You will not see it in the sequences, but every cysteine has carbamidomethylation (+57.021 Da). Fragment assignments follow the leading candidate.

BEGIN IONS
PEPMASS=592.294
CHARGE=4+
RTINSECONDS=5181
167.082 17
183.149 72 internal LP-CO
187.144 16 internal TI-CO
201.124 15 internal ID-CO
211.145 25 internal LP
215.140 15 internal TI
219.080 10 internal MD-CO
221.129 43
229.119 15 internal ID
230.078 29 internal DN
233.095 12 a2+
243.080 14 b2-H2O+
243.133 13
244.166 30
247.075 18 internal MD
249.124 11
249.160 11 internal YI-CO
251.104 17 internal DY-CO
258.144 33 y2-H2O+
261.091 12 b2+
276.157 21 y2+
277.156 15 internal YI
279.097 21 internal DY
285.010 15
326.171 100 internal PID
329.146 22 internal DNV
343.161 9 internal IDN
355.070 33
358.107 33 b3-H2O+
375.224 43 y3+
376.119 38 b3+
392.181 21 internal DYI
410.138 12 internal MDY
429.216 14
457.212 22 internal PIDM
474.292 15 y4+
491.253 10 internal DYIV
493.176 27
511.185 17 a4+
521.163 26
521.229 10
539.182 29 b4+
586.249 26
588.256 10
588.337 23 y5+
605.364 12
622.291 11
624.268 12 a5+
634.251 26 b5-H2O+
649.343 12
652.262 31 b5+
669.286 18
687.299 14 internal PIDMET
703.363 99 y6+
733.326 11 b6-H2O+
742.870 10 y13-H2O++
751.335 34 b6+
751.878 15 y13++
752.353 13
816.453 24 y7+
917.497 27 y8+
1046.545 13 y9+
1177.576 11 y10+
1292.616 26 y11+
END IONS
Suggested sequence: EMDYIVLPIDMETIDNVVEK
Match probability: 0.99
Molecular formula: C104H168N22O36S2 | Theoretical neutral mass: 2365.1433 Da | Intensity explained: 77% | Cleavages seen: 16 of 19 | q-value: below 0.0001 | Stretches of unproven order: E1-M2, P8-I9, E19-K20

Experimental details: Proteins were cut into peptides with trypsin. Fragmentation mode: HCD.